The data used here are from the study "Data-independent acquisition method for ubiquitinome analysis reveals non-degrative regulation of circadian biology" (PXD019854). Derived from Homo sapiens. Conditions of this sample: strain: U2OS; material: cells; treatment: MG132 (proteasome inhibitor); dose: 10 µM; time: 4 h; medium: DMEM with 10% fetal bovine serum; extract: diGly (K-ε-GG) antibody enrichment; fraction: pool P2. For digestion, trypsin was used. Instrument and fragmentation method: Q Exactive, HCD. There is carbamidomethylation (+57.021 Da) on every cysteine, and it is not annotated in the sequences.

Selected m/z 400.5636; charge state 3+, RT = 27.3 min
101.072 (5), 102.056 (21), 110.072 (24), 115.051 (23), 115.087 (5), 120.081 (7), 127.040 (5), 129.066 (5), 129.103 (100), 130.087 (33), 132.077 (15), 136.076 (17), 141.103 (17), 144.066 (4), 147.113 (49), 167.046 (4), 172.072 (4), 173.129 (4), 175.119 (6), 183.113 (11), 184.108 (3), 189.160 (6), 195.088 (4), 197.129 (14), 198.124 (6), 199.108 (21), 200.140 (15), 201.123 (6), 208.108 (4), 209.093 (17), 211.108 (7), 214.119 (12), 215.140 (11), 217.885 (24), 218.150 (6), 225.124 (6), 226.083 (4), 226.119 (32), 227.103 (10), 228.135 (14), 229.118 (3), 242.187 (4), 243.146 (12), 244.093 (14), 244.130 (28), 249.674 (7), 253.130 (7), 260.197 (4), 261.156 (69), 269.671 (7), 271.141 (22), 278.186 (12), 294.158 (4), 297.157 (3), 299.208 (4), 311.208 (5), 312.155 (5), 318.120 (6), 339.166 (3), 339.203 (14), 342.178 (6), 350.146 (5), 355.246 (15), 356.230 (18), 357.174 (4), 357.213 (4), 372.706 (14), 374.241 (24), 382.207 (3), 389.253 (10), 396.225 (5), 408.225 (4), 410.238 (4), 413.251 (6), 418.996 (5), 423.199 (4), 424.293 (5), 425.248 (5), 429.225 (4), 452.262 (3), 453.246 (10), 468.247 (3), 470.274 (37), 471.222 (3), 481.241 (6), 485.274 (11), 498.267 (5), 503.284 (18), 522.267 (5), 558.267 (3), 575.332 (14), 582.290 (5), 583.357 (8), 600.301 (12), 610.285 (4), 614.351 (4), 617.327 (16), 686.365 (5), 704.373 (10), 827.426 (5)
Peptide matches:
- LK[+114.0429]NLNEINK	99%
Monoisotopic mass: 1198.6670 Da
Precursor mass error: +1.7 ppm
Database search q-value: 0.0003
Protein: Sestrin-3 (SESN3, P58005)
Location: 152-160
Precursor neutral mass: 1198.669 Da
Residues whose order the peaks leave open: L1-K2
Peak assignments:
129.103	y1-H2O
261.156	y2
147.113	y1
470.274	b3
130.087	y1-NH3
244.130	y2-NH3
374.241	y3
102.056	imm E
503.284	y4
356.230	b2
617.327	y5
339.203	b2-NH3
243.146	y2-H2O
600.301	y5-NH3
485.274	y4-H2O
453.246	b3-NH3
583.357	b4
342.178	internal NLN
827.426	y7-NH3
357.213	y3-NH3
452.262	b3-H2O
471.222	internal NLNE